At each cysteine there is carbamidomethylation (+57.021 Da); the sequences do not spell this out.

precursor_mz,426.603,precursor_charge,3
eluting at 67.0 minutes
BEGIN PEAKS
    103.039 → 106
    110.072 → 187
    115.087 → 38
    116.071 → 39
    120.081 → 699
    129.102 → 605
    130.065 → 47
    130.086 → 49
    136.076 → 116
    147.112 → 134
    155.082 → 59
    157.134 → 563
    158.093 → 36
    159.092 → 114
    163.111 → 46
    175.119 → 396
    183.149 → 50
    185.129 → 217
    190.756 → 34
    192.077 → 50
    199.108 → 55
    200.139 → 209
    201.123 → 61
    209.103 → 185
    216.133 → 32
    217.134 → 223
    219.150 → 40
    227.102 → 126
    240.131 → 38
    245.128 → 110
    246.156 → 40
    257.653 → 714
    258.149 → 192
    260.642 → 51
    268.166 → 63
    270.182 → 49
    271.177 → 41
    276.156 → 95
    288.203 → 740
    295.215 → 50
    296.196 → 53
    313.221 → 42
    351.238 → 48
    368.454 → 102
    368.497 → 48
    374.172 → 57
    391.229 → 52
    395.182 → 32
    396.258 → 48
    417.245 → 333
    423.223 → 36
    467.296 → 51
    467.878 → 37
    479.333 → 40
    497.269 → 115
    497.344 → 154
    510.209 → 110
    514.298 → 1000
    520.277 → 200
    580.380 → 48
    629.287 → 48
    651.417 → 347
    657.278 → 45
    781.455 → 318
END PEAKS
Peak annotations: internal-PG (155.082) | a2 (157.134) | y1-17 (158.093) | y1 (175.119) | b2 (185.129) | internal-PE-28 (199.108) | internal-AK (200.139) | internal-PE (227.102) | y4^2 (257.653) | internal-LPG (268.166) | y2-17 (271.177) | y2 (288.203) | internal-LAK (313.221) | y7^2 (391.229) | internal-KLPG (396.258) | y3 (417.245) | b5-18 (479.333) | y4-17 (497.269) | b5 (497.344) | y4 (514.298) | b7 (651.417) | y7 (781.455)
Peptide call: ALAKLPGLPELR (confident, 99%)
Modifications: none
Chemical formula: C59H104N16O15
Matched intensity: 56%
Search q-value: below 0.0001
Protein: Large ribosomal subunit protein uL10 (rplJ, Q1D7U5)
Measured neutral mass: 1276.787 Da
Residues whose order the peaks leave open: A1-L2, A3-L5, P6-G7

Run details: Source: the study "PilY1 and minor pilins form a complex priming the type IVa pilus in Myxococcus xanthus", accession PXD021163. The sample comes from Myxococcus xanthus DK 1622. Sample details: strain: DK1622 derivative. The protein sample was treated with trypsin for digestion. The instrument in this experiment was Q Exactive.